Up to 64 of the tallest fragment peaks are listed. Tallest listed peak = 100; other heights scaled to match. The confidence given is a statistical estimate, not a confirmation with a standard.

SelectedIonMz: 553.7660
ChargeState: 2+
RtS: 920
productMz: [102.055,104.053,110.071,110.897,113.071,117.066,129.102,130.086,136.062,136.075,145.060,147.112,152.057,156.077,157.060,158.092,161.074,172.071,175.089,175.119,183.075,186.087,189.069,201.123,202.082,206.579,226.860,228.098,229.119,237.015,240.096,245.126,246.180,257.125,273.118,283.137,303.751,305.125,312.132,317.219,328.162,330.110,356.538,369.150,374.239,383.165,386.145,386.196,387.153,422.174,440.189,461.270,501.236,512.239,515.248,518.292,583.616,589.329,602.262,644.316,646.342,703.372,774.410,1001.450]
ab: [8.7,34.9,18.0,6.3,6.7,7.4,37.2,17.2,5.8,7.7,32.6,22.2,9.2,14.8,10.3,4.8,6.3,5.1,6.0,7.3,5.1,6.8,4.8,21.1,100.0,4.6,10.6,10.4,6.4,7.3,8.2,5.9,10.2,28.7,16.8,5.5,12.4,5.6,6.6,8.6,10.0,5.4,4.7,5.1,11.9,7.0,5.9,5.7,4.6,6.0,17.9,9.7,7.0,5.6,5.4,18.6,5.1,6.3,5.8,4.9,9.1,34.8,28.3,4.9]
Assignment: SGGMAGGAGSGAVK
Confidence: 99%
Runners-up: none
Formula: C43H75N15O17S; Monoisotopic mass: 1105.5186 Da; Mass error: -1.0 ppm; Intensity explained: 57%; Bonds covered: 11 of 13; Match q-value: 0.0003; Source protein: Uncharacterized protein DmX (Rbcn-3A, Q24593); Taxon: Drosophila melanogaster; Residues whose order the peaks leave open: S1-G2
Peaks accounted for: 202.082 = b3, 129.102 = y1-H2O, 104.053 = Imm-M, 703.372 = y9, 145.060 = b2, 257.125 = int AGGA, 774.410 = y10, 147.112 = y1, 518.292 = y6, 130.086 = y1-NH3, 273.118 = int GAGS, 374.239 = y4, 246.180 = y2, 461.270 = y5, 317.219 = y3, 117.066 = a2, 186.087 = int AGG, 161.074 = int GM-CO, 589.329 = y7, 386.145 = b5-H2O, 189.069 = int GM

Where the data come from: Sample source (organism): Drosophila melanogaster. Pull-down of protein complexes from Drosophila adult head lysates with GFP-Trap agarose or GST antibody plus Protein A/G agarose; trypsin digestion; LC-MS/MS on Q Exactive; searched against UniProt Drosophila proteins. Experimental condition: extract: affinity pull-down. The proteins had been digested by trypsin. The peptide ions were fragmented by HCD; the mass spectrometer was Q Exactive.